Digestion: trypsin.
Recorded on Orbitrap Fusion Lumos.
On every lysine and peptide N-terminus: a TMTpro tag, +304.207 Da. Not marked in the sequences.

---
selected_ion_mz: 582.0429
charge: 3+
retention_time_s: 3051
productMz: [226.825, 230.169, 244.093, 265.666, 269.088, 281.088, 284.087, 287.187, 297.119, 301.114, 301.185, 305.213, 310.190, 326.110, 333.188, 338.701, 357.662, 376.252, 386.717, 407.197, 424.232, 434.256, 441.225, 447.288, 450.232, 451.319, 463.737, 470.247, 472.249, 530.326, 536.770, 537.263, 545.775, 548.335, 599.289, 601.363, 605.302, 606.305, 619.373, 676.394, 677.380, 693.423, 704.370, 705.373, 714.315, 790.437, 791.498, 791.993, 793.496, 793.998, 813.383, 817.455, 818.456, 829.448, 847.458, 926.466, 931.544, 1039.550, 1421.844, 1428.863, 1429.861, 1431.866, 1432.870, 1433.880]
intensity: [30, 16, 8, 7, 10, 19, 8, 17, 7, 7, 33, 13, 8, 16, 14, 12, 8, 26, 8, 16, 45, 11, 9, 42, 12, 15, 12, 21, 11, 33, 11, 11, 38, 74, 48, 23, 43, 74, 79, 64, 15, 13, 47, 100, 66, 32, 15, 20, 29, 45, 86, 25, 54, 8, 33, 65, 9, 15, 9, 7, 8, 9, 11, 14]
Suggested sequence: EINVTKK, moderate
Annotation: 451.319 is y1, 434.256 is b1, 305.213 is whole tag
Further peaks fit a co-eluting peptide: DGEVIIVDEHTGR, charge 3, m/z 581.98; its peaks: 333.188 is y3, 470.247 is y4, 599.289 is y5, 606.305 is b3, 705.373 is b4, 714.315 is y6, 813.383 is y7, 818.456 is b5, 926.466 is y8, 931.544 is b6, 1039.550 is y9